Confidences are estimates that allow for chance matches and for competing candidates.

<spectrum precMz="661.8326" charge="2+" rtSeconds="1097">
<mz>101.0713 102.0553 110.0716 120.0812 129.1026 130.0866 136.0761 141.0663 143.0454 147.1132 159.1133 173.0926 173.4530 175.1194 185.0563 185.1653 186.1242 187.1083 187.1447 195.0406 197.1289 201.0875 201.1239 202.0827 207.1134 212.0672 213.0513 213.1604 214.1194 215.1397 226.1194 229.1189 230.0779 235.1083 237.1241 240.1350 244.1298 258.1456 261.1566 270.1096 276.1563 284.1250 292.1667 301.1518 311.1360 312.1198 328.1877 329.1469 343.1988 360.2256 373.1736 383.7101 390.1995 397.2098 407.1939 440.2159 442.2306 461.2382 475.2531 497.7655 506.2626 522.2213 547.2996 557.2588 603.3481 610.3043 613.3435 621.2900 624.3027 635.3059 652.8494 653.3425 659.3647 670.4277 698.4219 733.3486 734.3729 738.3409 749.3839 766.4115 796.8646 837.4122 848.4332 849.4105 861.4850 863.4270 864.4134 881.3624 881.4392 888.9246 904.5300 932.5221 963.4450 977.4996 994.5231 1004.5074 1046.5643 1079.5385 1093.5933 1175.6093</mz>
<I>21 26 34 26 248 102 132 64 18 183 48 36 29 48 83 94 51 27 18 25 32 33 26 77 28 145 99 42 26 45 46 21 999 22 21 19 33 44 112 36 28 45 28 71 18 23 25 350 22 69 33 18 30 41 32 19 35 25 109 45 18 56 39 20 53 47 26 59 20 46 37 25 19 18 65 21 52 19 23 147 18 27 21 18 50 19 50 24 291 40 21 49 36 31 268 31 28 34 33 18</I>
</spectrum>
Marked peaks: {"y1 +K": 147.1132, "y2 +N": 261.1566, "y3 +V": 360.2256, "y4 +D": 475.2531, "y5 +K": 603.3481, "y6 +Y": 766.4115, "y6(2+)": 383.7101, "y7 +D": 881.4392, "y8 +I": 994.5231, "y8(2+)": 497.7655, "y9 +V": 1093.5933, "y9(2+)": 547.2996, "b2 +DN": 230.0779, "b3 +V": 329.1469, "b4 +I": 442.2306, "b5 +D": 557.2588, "b8 +YKD": 963.4450, "y1-H2O": 129.1026, "y1-NH3": 130.0866, "y2-NH3": 244.1298, "y3-NH3": 343.1988, "y6-NH3": 749.3839, "y7-H2O": 863.4270, "y7-NH3": 864.4134, "y8-NH3": 977.4996, "b2-H2O": 212.0672, "b2-NH3": 213.0513, "b3-H2O": 311.1360, "b3-NH3": 312.1198, "a2": 202.0827, "a3": 301.1518, "internal VI-CO": 185.1653, "internal NV-CO": 186.1242, "internal ID-CO": 201.1239, "internal VI": 213.1604, "internal NV": 214.1194, "internal ID": 229.1189, "internal YK": 292.1667, "internal VID": 328.1877, "internal DYK": 407.1939, "internal YKDV": 506.2626, "internal DYKD": 522.2213, "imm Y": 136.0761}
What it could be:
1. DNVIDYKDVNK, probability 0.99
Mods: none
Elemental formula: C57H91N15O21
Calculated monoisotopic mass: 1321.6514 Da
Precursor error: -0.6 ppm
Backbone bonds with an ion: 9 of 10
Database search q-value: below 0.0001
Observed mass: 1321.651 Da
Residues the ladder does not order: D1-N2
Probable co-eluting peptide: RVEITVYANEK, charge 2, m/z 661.36; its peaks: y2 276.1563, y3 390.1995, y4 461.2382, y5 624.3027, b6 698.4219, b7 861.4850, b8 932.5221, b9 1046.5643, b10 1175.6093

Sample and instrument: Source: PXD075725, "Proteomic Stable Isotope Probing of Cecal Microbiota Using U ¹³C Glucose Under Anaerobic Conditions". The digesting enzyme was trypsin. Instrument = Orbitrap Fusion Lumos; fragmentation = HCD.